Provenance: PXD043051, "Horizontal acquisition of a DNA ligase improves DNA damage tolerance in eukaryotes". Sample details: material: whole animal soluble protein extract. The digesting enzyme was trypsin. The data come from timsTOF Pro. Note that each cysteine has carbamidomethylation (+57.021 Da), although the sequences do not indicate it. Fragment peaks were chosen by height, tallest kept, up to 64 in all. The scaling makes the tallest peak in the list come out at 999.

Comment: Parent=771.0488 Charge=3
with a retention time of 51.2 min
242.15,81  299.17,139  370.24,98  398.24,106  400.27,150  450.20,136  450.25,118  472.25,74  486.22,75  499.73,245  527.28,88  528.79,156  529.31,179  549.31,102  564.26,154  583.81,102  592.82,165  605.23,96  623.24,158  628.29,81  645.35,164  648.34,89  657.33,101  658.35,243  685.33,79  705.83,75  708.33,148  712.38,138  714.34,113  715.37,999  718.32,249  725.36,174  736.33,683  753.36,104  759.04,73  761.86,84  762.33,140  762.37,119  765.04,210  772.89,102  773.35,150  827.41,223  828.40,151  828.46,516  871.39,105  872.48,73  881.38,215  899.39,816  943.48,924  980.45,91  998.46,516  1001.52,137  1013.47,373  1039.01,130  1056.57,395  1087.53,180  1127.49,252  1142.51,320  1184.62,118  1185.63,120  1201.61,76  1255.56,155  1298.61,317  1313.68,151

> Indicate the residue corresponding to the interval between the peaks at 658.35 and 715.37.
The separation is 57.02, consistent with glycine (G) at residue mass 57.02.

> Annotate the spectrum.
400.27: y3
529.31: y4
658.35: y5
715.37: y6
828.46: y7
943.48: y8
472.25: y8++
1056.57: y9
528.79: y9++
1184.62: y10
592.82: y10++
1313.68: y11
657.33: y11++
1039.01: y18++
1087.53: y19++
725.36: y19+++
623.24: b6
736.33: b7
899.39: b8
450.20: b8++
998.46: b9
499.73: b9++
1127.49: b10
564.26: b10++
1255.56: b11
628.29: b11++
583.81: y10-H2O++
648.34: y11-H2O++
605.23: b6-H2O
718.32: b7-H2O
881.38: b8-H2O
980.45: b9-H2O
708.33: a7
871.39: a8
765.04: p-H2O+++
242.15: int. QI
486.22: int. EQID
1185.63: y10 M+1

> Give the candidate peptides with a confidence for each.
HPDADSLYVEQIDLGEEKPR
How sure: 99%
Alternatives: nothing close